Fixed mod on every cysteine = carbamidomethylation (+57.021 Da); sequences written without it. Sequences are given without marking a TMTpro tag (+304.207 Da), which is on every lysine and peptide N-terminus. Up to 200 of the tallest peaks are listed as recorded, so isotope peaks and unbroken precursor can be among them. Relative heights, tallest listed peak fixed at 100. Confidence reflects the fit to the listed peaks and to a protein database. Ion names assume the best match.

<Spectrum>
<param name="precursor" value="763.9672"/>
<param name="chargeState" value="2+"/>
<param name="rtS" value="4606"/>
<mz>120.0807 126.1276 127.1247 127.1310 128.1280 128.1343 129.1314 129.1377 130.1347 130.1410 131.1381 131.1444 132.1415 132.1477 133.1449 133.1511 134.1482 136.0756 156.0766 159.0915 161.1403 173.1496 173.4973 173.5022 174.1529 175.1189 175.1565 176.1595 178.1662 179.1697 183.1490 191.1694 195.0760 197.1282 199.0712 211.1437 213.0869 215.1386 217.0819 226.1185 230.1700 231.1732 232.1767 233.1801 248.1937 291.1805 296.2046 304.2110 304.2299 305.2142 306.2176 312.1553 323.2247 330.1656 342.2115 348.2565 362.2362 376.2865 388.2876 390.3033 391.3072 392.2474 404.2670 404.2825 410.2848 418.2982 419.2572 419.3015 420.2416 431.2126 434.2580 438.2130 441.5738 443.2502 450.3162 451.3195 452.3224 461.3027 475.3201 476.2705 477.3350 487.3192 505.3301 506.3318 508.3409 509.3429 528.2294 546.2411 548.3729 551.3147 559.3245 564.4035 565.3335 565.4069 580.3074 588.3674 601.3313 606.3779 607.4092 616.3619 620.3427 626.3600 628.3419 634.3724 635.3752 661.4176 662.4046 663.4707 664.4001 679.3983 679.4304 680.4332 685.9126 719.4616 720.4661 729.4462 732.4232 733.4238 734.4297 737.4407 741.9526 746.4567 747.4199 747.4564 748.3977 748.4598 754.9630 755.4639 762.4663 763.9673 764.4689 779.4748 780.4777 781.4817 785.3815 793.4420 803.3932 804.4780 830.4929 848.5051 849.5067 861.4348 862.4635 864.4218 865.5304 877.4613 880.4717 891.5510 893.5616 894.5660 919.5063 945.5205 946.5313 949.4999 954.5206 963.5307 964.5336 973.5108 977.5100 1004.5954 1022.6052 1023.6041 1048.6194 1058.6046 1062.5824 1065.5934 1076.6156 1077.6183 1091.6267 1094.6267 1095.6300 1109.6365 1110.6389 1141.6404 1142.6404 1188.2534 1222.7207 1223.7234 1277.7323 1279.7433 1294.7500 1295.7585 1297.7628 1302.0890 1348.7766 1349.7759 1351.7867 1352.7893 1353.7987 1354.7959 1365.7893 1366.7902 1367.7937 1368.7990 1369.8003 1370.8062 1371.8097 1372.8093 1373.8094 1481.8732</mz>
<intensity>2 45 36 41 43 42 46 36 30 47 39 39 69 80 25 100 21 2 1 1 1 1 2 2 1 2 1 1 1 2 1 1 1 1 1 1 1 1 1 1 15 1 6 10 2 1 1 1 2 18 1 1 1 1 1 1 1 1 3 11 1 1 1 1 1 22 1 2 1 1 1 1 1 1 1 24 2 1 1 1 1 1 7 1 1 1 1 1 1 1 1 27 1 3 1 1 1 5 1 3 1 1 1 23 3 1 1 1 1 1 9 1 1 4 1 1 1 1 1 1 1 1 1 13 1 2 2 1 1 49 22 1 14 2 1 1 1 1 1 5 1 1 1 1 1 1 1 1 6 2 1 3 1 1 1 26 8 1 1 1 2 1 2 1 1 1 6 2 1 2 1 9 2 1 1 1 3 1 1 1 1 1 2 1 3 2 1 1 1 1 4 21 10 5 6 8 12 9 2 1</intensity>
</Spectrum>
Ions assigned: y1 (451.3195), y2 (564.4035), y3 (679.4304), y4 (780.4777), y5 (893.5616), y6 (1022.6052), y7 (1109.6365), b1 (418.2982), b2 (505.3301), b3 (634.3724), b4 (747.4564), b5 (848.5051), b6 (963.5307), b7 (1076.6156), y3-H2O (661.4176), y3-NH3 (662.4046), y4-H2O (762.4663), y6-H2O (1004.5954), y7-H2O (1091.6267), b2-H2O (487.3192), b3-H2O (616.3619), b4-H2O (729.4462), b5-H2O (830.4929), b6-H2O (945.5205), b7-H2O (1058.6046), a1 (390.3033), a2 (477.3350), a3 (606.3779), a4 (719.4616), a7 (1048.6194), parent-H2O++ (754.9630), parent++ (763.9673), int(IT-H2O) (197.1282), int(SE-H2O) (199.0712), int(IT) (215.1386), int(SE) (217.0819), int(SEI-H2O) (312.1553), int(SEI) (330.1656), int(SEIT) (431.2126), int(ITDL) (443.2502), tag ion (305.2142), tag reporter (126.1276), tag reporter (127.1247), tag reporter (127.1310), tag reporter (128.1280), tag reporter (128.1343), tag reporter (129.1314), tag reporter (129.1377), tag reporter (130.1347), tag reporter (130.1410), tag reporter (131.1381), tag reporter (131.1444), tag reporter (132.1415), tag reporter (132.1477), tag reporter (133.1449), tag reporter (133.1511), tag reporter (134.1482), tag ion M+1 (306.2176), a1 M+1 (391.3072), b1 M+1 (419.3015), y1 M+1 (452.3224), b2 M+1 (506.3318), y2 M+1 (565.4069), b3 M+1 (635.3752), y3 M+1 (680.4332), a4 M+1 (720.4661), b4 M+1 (748.4598), parent-H2O++ M+1 (755.4639), parent++ M+1 (764.4689), y4 M+1 (781.4817), b5 M+1 (849.5067), y5 M+1 (894.5660), b6-H2O M+1 (946.5313), b6 M+1 (964.5336), y6 M+1 (1023.6041), b7 M+1 (1077.6183), y7 M+1 (1110.6389)
Putative peptide: LSEITDLK
Confidence in the match: secure, 99%
Other possibilities: n/a
Mods: only the fixed ones
Chemical formula: C56[13C]14H121N11[15N]4O21
Calculated monoisotopic mass: 1525.9213 Da
Error: -0.9 ppm
Matched intensity: 85%
Source protein: Spectrin alpha chain, erythrocytic 1 (Spta1, D4A678)
Location: 1981-1988
Order not fixed by the main ion series: none

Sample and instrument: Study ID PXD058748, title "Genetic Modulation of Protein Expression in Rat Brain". The material is from Rattus norvegicus. Sample details: material: whole brain. The proteins were cleaved with trypsin. Instrument and fragmentation method: Orbitrap Fusion, HCD.